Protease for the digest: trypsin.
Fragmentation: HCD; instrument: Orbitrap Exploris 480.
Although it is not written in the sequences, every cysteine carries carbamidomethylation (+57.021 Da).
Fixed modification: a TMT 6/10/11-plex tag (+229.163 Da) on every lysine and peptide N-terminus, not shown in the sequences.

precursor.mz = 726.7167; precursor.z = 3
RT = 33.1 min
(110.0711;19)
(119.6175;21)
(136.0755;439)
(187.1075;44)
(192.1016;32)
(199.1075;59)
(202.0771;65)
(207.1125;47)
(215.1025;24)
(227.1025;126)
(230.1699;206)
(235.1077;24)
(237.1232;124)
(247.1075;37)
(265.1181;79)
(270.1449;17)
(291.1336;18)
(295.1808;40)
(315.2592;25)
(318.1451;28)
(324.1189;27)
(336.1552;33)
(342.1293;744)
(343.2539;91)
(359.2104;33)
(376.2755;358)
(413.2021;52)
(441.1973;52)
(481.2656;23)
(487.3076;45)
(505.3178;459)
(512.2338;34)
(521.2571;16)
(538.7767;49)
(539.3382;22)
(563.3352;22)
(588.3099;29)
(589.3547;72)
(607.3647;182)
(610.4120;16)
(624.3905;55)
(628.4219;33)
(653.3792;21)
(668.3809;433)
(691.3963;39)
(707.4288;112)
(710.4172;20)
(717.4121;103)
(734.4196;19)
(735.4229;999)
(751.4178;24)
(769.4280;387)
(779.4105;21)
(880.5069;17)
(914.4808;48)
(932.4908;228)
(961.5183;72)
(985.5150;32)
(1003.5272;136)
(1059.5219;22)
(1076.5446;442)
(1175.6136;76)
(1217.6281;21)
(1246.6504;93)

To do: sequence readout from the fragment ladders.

With a charge of 3+, the precursor at m/z 726.7167 amounts to 2177.128 Da as a neutral molecule.

Start at 19.018 (water plus a proton) and follow the y series from the C-terminus:
y1 376.2755: +357.2577 = K(+229.16)
y2 505.3178: +129.0423 = E
y3 668.3809: +163.0631 = Y
y4 769.4280: +101.0471 = T
y5 932.4908: +163.0628 = Y
y6 1003.5272: +71.0364 = A
y8 1217.6281: +214.1009 = tentatively D + V, order unknown
Subtract the last y ion from the whole peptide (MH+): 960.51 = an unassigned stretch

b series | from N-terminus | start H+ (1.007):
b1 343.2539: +342.2466 = L/I with the terminal +229.16
b3 607.3647: +264.1108 = tentatively T + Y, order unknown
b4 735.4229: +128.0582 = Q
b6 961.5183: +226.0954 = tentatively E + P, order unknown
b7 1076.5446: +115.0263 = D
b8 1175.6136: +99.0690 = V
b9 1246.6504: +71.0368 = A

Combined: L[gap 264.1108]Q[gap 226.0954]DVAYTYEK. These steps give only the mass of each gap. Mass does not tell L from I, so L stands for either.

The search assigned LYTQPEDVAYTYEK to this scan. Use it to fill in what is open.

264.1108 Da is YT, whose residues add up to 264.111.
226.0954 Da is PE, whose residues add up to 226.095.
Whole peptide: calculated 2177.130 Da, measured 2177.128.

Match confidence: confident, 99%
Peak identities: 735.42 = b4; 342.13 = PED internal; 505.32 = y2; 1076.54 = b7; 136.08 = imm(Y); 668.38 = y3; 769.43 = y4; 376.28 = y1; 932.49 = y5; 230.17 = intact tag; 607.36 = b3; 1003.53 = y6; 227.10 = PE internal; 237.12 = YT-CO internal; 707.43 = a4; 717.41 = b4-H2O; 1246.65 = b9; 343.25 = b1; 265.12 = YT internal; 1175.61 = b8; 961.52 = b6; 589.35 = b3-H2O; 199.11 = PE-CO internal; 441.20 = PEDV internal; 914.48 = y5-H2O; 207.11 = AY-CO internal; 487.31 = y2-H2O; 187.11 = DV-CO internal; 247.11 = YT-H2O internal; 512.23 = PEDVA internal; 336.16 = AYT internal; 985.52 = y6-H2O; 318.15 = AYT-H2O internal; 324.12 = PED-H2O internal; 315.26 = a1; 235.11 = AY internal; 215.10 = DV internal; 751.42 = y4-H2O; 1059.52 = b7-NH3; 1217.63 = y8